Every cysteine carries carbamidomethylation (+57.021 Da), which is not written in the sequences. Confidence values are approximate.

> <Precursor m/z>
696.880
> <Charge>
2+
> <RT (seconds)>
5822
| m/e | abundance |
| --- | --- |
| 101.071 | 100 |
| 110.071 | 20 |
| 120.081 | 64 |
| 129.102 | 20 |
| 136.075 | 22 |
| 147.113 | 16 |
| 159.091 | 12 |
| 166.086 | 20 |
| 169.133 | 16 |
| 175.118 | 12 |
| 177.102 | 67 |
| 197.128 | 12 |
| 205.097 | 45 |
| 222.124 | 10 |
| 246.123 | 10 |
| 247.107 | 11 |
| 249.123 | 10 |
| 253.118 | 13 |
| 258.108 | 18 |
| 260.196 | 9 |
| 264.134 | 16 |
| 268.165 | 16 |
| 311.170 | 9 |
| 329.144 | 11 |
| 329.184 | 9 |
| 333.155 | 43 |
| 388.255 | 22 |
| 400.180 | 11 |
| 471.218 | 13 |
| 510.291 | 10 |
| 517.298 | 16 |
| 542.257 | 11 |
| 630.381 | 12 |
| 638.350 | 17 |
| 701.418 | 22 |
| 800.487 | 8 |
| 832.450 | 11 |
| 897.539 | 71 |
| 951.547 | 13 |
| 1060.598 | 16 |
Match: GFQYPVALEGALK 99%
Theoretical neutral mass: 1391.7449 Da; Share of listed intensity explained: 72%; Neutral mass: 1391.745 Da; Order not shown by the fragments: G1-F2, G10-A11
Peak labels: 147.113 = y1 | 260.196 = y2 | 388.255 = y4 | 517.298 = y5 | 630.381 = y6 | 701.418 = y7 | 800.487 = y8 | 897.539 = y9 | 1060.598 = y10 | 205.097 = b2 | 333.155 = b3 | 129.102 = y1-H2O | 177.102 = a2 | 169.133 = int(PV-CO) | 197.128 = int(PV) | 258.108 = int(EGA) | 268.165 = int(PVA) | 510.291 = int(PVALE) | 101.071 = immonium Q | 120.081 = immonium F | 136.075 = immonium Y

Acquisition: Digested with trypsin. These spectra were measured on Q Exactive HF.